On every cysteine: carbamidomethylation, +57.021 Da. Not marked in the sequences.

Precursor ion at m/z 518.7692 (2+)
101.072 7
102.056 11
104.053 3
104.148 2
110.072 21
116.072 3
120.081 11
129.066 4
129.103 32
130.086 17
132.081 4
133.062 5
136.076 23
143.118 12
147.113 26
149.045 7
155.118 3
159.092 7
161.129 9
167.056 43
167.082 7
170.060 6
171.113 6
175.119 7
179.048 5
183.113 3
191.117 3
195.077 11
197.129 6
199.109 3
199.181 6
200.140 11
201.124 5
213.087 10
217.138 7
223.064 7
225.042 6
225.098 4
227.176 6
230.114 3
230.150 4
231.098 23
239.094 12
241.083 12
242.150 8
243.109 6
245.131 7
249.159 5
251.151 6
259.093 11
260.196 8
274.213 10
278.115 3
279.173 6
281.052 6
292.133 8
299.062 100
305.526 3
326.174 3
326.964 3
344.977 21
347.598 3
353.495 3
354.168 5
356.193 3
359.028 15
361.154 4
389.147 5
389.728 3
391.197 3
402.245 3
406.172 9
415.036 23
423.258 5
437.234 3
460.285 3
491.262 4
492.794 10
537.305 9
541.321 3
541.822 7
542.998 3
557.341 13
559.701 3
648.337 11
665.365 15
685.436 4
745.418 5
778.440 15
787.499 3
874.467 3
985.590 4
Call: EEIQNYIK
Est. probability: 0.99
Share of listed intensity explained: 30%; Cleavages seen: 6 of 7; Residues the ladder does not order: none
Explained peaks: 129.103 y(1)-H2O, 147.113 y(1), 231.098 a(2), 136.076 Imm-Y, 130.086 y(1)-NH3, 665.365 y(5), 778.440 y(6), 241.083 b(2)-H2O, 648.337 y(5)-NH3, 259.093 b(2), 102.056 a(1), 537.305 y(4), 406.172 int QNY, 260.196 y(2), 101.072 Imm-Q, 423.258 y(3), 354.168 b(3)-H2O, 356.193 int IQN, 391.197 int NYI, 389.728 y(6)++

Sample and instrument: Proteolytic enzyme: trypsin. Setup: Q Exactive HF, HCD.